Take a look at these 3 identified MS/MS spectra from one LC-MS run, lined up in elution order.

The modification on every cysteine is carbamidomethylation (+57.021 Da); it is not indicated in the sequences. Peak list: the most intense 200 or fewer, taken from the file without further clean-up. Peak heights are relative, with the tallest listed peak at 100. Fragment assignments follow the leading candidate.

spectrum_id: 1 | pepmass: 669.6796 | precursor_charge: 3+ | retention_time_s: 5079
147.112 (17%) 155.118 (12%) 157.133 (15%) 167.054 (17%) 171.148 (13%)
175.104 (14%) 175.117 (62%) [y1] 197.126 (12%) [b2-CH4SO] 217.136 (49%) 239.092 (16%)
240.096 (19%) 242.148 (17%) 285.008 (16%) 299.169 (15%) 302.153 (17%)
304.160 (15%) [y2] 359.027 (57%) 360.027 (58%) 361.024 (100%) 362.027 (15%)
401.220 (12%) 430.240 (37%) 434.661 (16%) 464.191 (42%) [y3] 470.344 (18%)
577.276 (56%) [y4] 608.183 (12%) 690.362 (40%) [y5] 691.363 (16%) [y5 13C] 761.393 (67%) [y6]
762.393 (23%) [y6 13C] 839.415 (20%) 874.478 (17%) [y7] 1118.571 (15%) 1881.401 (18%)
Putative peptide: M(ox)IGVSNVSAEQLALLCER isolated at M+1 (probable, 85%) / something else (outside chance, 15%)
Monoisotopic mass: 2004.9972 Da; Intensity explained: 36%; Protein's organism: Nitrospira moscoviensis

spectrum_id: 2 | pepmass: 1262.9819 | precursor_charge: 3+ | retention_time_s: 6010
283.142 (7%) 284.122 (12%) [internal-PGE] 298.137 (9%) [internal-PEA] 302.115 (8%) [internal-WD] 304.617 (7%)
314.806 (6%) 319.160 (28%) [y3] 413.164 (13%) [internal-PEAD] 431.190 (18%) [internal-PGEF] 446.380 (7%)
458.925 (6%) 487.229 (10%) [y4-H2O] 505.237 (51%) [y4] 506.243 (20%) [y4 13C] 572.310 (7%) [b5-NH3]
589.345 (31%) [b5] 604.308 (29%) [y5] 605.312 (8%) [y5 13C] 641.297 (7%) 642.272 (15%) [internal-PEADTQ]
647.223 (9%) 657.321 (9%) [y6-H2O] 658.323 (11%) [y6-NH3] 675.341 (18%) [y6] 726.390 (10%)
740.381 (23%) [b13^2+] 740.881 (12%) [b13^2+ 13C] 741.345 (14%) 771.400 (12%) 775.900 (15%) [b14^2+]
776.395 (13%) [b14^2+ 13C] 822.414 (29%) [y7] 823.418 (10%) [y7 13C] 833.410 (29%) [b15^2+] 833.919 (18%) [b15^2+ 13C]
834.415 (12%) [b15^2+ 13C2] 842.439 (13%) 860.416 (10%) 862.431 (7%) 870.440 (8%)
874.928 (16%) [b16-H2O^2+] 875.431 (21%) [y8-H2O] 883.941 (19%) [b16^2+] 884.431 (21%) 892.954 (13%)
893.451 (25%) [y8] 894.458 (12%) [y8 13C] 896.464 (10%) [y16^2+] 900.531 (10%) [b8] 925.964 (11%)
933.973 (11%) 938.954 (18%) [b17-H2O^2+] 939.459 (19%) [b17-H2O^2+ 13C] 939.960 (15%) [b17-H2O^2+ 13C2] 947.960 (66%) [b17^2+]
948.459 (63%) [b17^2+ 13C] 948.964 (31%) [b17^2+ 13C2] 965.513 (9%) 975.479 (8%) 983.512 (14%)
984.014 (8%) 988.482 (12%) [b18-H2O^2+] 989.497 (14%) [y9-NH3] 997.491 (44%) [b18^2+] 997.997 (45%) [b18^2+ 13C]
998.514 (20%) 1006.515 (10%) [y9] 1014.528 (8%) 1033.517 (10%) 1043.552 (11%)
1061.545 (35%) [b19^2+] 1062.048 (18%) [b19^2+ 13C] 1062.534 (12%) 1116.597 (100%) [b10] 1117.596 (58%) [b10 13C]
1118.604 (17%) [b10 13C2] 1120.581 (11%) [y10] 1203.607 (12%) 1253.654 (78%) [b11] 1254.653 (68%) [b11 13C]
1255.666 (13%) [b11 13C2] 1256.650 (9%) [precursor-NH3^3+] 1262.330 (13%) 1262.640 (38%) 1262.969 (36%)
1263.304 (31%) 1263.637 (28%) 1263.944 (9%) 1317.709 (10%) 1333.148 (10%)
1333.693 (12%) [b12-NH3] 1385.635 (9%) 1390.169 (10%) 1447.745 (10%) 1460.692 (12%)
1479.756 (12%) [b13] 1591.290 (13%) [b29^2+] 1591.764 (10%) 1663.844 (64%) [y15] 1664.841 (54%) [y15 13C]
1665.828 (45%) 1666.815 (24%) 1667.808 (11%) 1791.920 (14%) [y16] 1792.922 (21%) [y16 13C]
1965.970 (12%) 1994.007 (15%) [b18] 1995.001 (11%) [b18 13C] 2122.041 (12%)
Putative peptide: VVFSRPLTTDHPEADTQVKPGEFINIAFAVWDGK isolated at M+2 (secure, 99%)
Monoisotopic mass: 3783.9261 Da; Intensity explained: 71%; Protein's organism: Nitrospira moscoviensis

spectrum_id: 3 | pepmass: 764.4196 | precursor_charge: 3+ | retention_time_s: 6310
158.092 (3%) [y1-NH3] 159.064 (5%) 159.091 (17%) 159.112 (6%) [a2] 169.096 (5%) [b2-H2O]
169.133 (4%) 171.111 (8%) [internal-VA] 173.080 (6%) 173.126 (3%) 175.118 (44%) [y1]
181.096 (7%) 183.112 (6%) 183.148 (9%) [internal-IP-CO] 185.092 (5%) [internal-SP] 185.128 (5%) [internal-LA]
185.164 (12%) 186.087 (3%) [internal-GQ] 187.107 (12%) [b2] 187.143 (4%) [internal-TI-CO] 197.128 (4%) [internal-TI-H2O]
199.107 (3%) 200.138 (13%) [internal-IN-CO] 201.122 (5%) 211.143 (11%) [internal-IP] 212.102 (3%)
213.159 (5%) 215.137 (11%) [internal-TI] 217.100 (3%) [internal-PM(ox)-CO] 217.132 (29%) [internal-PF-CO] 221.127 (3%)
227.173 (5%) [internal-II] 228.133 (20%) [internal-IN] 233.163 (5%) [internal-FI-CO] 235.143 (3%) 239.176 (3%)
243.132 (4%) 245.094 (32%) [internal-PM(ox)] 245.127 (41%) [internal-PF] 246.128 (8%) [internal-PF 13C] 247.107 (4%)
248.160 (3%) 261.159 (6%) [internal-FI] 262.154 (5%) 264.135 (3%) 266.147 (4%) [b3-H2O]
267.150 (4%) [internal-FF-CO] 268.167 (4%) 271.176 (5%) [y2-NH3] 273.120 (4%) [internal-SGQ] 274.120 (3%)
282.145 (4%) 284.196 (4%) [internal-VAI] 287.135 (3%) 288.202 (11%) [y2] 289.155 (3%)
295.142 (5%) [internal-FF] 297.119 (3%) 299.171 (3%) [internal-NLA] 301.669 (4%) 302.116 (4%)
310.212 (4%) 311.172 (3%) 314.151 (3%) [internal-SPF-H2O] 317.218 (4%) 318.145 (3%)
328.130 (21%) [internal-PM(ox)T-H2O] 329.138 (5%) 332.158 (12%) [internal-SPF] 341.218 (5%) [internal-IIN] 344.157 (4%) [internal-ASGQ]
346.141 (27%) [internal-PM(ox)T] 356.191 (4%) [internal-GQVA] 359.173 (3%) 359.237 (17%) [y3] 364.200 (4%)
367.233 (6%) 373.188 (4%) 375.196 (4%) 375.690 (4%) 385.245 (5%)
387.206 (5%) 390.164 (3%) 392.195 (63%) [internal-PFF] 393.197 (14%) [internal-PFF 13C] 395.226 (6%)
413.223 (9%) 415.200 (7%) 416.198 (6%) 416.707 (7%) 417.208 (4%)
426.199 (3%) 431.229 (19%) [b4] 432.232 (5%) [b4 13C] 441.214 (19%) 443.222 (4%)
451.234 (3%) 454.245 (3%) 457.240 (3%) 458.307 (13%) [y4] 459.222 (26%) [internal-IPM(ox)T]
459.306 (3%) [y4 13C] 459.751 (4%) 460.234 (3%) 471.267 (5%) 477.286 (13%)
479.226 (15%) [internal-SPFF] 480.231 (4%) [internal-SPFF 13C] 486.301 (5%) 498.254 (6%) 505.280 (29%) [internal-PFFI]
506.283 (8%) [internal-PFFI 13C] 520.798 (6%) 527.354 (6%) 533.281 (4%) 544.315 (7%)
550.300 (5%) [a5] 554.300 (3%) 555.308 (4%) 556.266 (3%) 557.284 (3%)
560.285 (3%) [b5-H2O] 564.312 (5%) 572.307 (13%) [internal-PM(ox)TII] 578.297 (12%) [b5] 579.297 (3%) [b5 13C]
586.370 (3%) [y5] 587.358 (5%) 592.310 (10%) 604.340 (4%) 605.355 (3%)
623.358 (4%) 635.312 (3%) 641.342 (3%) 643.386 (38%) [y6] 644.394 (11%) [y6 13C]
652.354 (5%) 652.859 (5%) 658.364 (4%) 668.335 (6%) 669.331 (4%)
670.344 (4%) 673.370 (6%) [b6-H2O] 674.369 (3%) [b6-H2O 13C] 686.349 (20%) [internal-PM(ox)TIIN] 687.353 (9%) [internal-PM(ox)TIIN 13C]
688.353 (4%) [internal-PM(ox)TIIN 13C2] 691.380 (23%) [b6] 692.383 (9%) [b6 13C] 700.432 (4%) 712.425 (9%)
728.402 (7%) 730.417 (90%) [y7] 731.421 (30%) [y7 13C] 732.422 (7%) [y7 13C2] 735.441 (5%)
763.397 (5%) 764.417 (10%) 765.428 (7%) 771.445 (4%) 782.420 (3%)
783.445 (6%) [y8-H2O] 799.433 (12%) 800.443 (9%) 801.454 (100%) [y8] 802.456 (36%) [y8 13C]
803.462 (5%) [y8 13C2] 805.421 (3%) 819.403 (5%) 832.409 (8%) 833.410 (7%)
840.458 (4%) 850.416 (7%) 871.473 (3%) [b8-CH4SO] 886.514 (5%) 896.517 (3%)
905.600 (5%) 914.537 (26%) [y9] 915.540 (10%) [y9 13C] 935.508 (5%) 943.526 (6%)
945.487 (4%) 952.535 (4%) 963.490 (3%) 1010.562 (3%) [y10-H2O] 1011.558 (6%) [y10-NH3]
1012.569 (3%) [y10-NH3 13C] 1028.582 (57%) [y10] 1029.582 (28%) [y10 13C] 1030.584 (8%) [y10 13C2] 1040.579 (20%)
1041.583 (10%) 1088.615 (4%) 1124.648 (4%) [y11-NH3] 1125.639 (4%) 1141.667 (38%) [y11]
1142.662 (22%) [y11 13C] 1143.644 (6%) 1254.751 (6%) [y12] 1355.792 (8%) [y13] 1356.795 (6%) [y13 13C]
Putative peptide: VSPFFIPM(ox)TIINLASGQVAIR isolated at M+1 (secure, 98%)
Monoisotopic mass: 2289.2555 Da; Intensity explained: 69%; Protein's organism: Nitrospira moscoviensis

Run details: The sample was sourced from Nitrospira moscoviensis. The digesting enzyme was trypsin. The instrument used was Q Exactive.